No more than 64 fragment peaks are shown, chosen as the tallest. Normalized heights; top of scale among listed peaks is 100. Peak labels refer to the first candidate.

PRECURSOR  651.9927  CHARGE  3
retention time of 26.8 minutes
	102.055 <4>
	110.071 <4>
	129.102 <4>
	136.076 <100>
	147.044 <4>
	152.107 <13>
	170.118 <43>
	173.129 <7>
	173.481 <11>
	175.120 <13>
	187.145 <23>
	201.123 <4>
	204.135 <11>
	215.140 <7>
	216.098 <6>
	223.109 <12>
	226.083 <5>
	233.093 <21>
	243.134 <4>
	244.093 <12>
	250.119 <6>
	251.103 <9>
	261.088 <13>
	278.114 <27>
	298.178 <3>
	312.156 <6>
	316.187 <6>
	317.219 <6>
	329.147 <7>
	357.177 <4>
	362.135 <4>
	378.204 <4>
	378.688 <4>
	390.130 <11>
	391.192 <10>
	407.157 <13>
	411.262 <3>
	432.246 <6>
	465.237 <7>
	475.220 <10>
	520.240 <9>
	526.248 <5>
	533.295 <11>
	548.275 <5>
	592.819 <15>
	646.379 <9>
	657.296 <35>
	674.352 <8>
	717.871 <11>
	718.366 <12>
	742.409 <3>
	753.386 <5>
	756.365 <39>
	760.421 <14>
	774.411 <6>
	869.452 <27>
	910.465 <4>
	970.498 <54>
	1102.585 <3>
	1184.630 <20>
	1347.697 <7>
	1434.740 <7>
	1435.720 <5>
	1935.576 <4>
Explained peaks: immonium E at 102.055, immonium H at 110.071, immonium Y at 136.076, int(LS-CO) at 173.129, y1 at 175.120, int(TI-CO) at 187.145, int(LS) at 201.123, int(TI) at 215.140, int(NE-CO) at 216.098, int(SY-CO) at 223.109, int(NE-H2O) at 226.083, int(SY-H2O) at 233.093, int(EL) at 243.134, int(NE) at 244.093, a2 at 250.119, int(SY) at 251.103, b2-NH3 at 261.088, b2 at 278.114, int(K[hydroxyisobutyryl]T-H2O) at 298.178, int(K[hydroxyisobutyryl]T) at 316.187, int(NEL) at 357.177, int(YK[hydroxyisobutyryl]) at 378.204, y6^2+ at 378.688, b3-NH3 at 390.130, y3 at 391.192, b3 at 407.157, int(SYK[hydroxyisobutyryl]) at 465.237, b4 at 520.240, y9^2+ at 592.819, y5 at 657.296, y10^2+ at 674.352, b11^2+ at 717.871, b11^2+ iso1 at 718.366, y6 at 756.365, y12^2+ at 774.411, y7 at 869.452, y8 at 970.498, y9 at 1184.630, y10 at 1347.697, b11 at 1434.740
Rank 1: YNELSYK[hydroxyisobutyryl]TIVHESER (high)
Modified residues: hydroxyisobutyrylation on K7
Elemental formula: C86H132N22O30
Precursor error: +4.2 ppm
Backbone bonds with an ion: 12 of 14
From protein: COP9 signalosome complex subunit 4 (Cops4, O88544)
Protein positions: 208-222
Species: Mus musculus
Precursor neutral mass: 1952.956 Da

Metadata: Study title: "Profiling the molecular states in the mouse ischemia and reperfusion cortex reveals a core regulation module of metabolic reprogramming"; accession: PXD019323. The sample analysed here came from Mus musculus. The proteins were cleaved with trypsin. For these measurements the instrument was Q Exactive Plus and fragmentation was done by HCD.